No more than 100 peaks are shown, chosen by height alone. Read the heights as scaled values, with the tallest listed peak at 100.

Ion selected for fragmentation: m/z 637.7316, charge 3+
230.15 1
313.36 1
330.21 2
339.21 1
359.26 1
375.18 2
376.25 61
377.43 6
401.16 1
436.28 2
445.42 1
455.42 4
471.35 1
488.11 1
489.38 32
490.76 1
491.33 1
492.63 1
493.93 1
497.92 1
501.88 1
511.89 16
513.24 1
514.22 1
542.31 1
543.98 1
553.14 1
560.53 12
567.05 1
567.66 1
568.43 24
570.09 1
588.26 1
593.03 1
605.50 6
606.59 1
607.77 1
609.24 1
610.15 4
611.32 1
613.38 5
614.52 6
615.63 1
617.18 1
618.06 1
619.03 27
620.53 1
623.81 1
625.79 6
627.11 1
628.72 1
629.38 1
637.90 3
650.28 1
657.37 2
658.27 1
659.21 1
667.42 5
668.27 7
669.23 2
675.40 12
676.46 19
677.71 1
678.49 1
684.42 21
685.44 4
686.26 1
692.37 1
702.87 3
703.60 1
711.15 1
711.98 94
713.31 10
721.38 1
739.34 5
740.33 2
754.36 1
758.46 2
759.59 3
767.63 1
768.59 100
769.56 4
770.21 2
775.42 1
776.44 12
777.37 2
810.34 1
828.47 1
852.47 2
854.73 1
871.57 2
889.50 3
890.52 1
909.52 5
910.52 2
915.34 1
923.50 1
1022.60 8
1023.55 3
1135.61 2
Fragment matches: 376.25 y1 | 377.43 y1 M+1 | 455.42 b8²⁺ | 489.38 y2 | 511.89 b9²⁺ | 560.53 y3 | 568.43 b10²⁺ | 605.50 y10-H2O²⁺ | 613.38 b4 | 614.52 y10²⁺ | 619.03 b11²⁺ | 657.37 y4-H2O | 658.27 y4-H2O M+1 | 675.40 y4 | 676.46 b12²⁺ | 684.42 b5 | 685.44 b5 M+1 | 702.87 b13-H2O²⁺ | 711.98 b13²⁺ | 758.46 y5-H2O | 768.59 b14²⁺ | 776.44 y5 | 777.37 y5 M+1 | 889.50 y6 | 890.52 y6 M+1 | 909.52 b8 | 910.52 b8 M+1 | 1022.60 b9 | 1023.55 b9 M+1
Candidate peptides:
#1 [TMT6plex]-VNGIAPGAILTDALK[TMT6plex] (confidence 99%)
Formula: C81[13C]8H153N19[15N]2O24; Mass error: +6.4 ppm; Intensity explained: 81%; Backbone bonds with an ion: 9 of 14; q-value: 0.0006; Protein match: 7alpha-hydroxysteroid dehydrogenase (hdhA, P0AET9); Protein's organism: Escherichia coli; Precursor neutral mass: 1910.173 Da; Order taken from the database: V1-I4, P6-A8

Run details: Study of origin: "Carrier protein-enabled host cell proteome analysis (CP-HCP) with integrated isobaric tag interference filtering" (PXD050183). Species sampled: Escherichia coli. Sample conditions: strain: DH5-alpha; material: cell lysate digest; medium: LB broth. Proteins were cut into peptides with trypsin. How were the spectra acquired? On Orbitrap Fusion, using CID. Fragment masses are of low resolution, good to about 0.5 m/z.